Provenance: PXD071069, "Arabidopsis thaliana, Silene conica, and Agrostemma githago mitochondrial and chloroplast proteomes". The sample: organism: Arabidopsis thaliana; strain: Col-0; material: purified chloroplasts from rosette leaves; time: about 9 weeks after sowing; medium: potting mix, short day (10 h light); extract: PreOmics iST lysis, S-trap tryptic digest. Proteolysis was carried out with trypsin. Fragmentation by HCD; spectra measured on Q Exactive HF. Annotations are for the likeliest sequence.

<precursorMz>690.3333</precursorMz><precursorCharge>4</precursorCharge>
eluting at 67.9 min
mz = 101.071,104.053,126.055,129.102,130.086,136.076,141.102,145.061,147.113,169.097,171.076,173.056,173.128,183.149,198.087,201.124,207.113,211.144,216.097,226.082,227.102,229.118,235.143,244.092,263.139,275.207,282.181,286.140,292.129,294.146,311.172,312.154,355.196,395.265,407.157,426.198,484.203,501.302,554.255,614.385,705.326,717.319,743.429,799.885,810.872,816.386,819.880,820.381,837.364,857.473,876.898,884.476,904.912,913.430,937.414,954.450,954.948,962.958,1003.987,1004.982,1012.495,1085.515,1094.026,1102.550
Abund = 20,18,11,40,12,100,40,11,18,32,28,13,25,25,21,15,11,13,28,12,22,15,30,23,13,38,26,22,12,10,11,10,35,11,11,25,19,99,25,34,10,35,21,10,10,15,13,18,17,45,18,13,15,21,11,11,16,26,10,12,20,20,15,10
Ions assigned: a1 at 101.071, imm(M) at 104.053, y1-H2O at 129.102, y1-NH3 at 130.086, imm(Y) at 136.076, int(DG-CO) at 145.061, y1 at 147.113, int(DG) at 173.056, int(SL-CO) at 173.128, int(LP-CO) at 183.149, b2-H2O at 198.087, int(SL) at 201.124, int(LP) at 211.144, b2 at 216.097, int(NE-H2O) at 226.082, int(PE) at 227.102, int(LD) at 229.118, int(YV-CO) at 235.143, int(NE) at 244.092, int(YV) at 263.139, y2 at 275.207, int(LDG) at 286.140, int(GAY) at 292.129, b3-H2O at 311.172, b3-NH3 at 312.154, int(PEK) at 355.196, int(DGAY) at 407.157, b4-H2O at 426.198, b5-NH3 at 484.203, y4 at 501.302, b6-H2O at 554.255, y5 at 614.385, b13-H2O^2+ at 705.326, b7-H2O at 717.319, y6 at 743.429, b8-H2O at 816.386, b15-H2O^2+ at 819.880, b15-H2O^2+ isotope at 820.381, y7 at 857.473, b16-H2O^2+ at 876.898, y15-NH3^2+ at 904.912, y15^2+ at 913.430, y16-NH3^2+ at 954.450, y16-NH3^2+ isotope at 954.948, y16^2+ at 962.958, y17-NH3^2+ at 1003.987, y17^2+ at 1012.495, y18^2+ at 1094.026, y9 at 1102.550
Match: QSLDGAYVVNNHETQNMNELPEKK
Match confidence: 0.99
Modified residues: none | Measured neutral mass: 2757.304 Da | Order not fixed by the main ion series: Q1-S2, L3-A6, N10-Q15, N16-M17, P21-E22